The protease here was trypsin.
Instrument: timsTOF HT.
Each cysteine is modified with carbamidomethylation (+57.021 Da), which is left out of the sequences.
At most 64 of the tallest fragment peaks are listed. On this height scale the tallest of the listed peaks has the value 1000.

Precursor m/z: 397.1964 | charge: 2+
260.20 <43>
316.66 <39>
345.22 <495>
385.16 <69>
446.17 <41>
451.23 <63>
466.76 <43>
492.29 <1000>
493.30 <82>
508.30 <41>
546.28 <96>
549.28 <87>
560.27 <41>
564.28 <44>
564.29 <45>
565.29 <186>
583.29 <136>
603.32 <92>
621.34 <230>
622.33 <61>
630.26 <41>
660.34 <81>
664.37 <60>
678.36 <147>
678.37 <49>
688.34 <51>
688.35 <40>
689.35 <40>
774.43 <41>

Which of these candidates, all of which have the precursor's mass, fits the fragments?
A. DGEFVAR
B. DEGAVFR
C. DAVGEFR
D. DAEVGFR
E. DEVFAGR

Best fit: A
Matched b and y fragment ions: 4 for A, 2 for B, 2 for C, 1 for D and 1 for E.

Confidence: 98%
Marked peaks: 492.29 is y4, 345.22 is y3, 621.34 is y5, 678.36 is y6, 603.32 is y5-H2O, 660.34 is y6-H2O